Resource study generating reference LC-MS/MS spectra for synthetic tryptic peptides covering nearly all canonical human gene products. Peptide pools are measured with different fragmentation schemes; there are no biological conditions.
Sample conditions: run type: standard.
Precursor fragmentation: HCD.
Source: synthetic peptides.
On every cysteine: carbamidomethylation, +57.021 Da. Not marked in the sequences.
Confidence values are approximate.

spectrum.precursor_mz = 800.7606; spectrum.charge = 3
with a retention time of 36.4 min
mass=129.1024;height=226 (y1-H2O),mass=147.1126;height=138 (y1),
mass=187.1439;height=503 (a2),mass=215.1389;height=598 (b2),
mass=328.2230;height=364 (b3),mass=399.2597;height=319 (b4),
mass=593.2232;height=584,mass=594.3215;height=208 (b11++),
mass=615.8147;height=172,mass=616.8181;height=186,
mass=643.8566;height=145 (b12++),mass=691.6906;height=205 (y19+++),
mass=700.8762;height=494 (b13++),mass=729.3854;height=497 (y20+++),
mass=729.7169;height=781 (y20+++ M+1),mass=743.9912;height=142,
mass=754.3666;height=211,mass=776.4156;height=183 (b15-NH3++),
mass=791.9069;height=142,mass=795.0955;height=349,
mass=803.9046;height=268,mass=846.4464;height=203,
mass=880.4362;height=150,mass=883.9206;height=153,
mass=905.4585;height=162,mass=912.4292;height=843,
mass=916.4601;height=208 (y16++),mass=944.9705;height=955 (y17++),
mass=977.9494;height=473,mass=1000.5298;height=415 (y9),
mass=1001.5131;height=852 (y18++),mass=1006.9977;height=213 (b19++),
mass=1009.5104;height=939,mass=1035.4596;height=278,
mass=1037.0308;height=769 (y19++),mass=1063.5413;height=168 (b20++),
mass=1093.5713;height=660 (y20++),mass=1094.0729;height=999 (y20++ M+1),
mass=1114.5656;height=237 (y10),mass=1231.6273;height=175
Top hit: TLLALGCHIAHVNPAAEEDLKK 0.99
PTMs: only the fixed ones; Share of listed intensity explained: 65%; Backbone bonds with an ion: 11 of 21; Observed mass: 2399.260 Da; Order not shown by the fragments: T1-L2, C7-H11, P14-D19